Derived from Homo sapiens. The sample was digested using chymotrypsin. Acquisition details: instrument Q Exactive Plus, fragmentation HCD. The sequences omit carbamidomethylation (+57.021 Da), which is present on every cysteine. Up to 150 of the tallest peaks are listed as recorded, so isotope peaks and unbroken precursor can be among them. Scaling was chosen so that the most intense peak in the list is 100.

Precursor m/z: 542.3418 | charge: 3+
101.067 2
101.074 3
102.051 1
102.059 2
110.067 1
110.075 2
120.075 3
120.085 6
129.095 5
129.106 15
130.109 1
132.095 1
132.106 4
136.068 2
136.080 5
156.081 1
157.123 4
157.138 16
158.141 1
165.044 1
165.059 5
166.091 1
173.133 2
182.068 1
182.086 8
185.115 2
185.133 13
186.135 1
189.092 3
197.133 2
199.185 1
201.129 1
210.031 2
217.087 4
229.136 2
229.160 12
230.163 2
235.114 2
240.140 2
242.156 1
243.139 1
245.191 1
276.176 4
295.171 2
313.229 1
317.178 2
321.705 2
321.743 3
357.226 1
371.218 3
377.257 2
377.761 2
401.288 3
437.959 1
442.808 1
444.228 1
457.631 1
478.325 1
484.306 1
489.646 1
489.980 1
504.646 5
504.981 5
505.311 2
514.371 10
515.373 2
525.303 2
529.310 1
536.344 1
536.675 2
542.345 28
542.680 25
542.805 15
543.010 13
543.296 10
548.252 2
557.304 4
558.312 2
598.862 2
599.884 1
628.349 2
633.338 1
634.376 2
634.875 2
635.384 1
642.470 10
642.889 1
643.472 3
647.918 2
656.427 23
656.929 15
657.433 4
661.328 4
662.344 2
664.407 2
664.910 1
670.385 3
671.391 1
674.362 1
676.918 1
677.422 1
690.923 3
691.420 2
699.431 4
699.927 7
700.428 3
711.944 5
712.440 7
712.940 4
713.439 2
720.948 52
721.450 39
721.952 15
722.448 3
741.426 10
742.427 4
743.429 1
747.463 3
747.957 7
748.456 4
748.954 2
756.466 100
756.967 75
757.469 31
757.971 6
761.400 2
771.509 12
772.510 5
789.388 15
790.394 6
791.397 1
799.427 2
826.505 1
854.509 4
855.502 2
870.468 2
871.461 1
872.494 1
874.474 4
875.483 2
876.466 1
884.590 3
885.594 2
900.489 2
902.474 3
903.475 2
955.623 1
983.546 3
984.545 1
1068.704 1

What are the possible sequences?
IAESRIAIEKIRLL [secure, 99%]

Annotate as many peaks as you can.
y5-NH3 2+: 313.229
y5 2+: 321.743
internal SRI: 357.226
b7 2+: 371.218
y6-H2O 2+: 377.257
y6-H2O 2+ isotope: 377.761
y3: 401.288
y7 2+: 442.808
y8 2+: 478.325
y13 3+: 504.646
y13 3+ isotope: 504.981
y13 3+ 2nd isotope: 505.311
y4: 514.371
y4 isotope: 515.373
a5: 529.310
precursor-H2O 3+: 536.344
precursor-NH3 3+: 536.675
precursor 3+: 542.345
precursor 3+ isotope: 542.680
precursor 3+ 2nd isotope: 543.010
b5: 557.304
b5 isotope: 558.312
y5: 642.470
y5 isotope: 643.472
y11-NH3 2+: 647.918
y11 2+: 656.427
y11 2+ isotope: 656.929
y11 2+ 2nd isotope: 657.433
b6: 670.385
b6 isotope: 671.391
b12 2+: 690.923
b12 2+ isotope: 691.420
y12-H2O 2+: 711.944
y12-NH3 2+: 712.440
y12-NH3 2+ isotope: 712.940
y12-NH3 2+ 2nd isotope: 713.439
y12 2+: 720.948
y12 2+ isotope: 721.450
y12 2+ 2nd isotope: 721.952
y12 2+ 3rd isotope: 722.448
b7: 741.426
b7 isotope: 742.427
b7 2nd isotope: 743.429
b13 2+: 747.463
y13-NH3 2+: 747.957
y13-NH3 2+ isotope: 748.456
y13-NH3 2+ 2nd isotope: 748.954
y13 2+: 756.466
y13 2+ isotope: 756.967
y13 2+ 2nd isotope: 757.469
y13 2+ 3rd isotope: 757.971
y6: 771.509
y6 isotope: 772.510
b8: 854.509
y7: 884.590
y7 isotope: 885.594
y8: 955.623
b9: 983.546
b9 isotope: 984.545
y9: 1068.704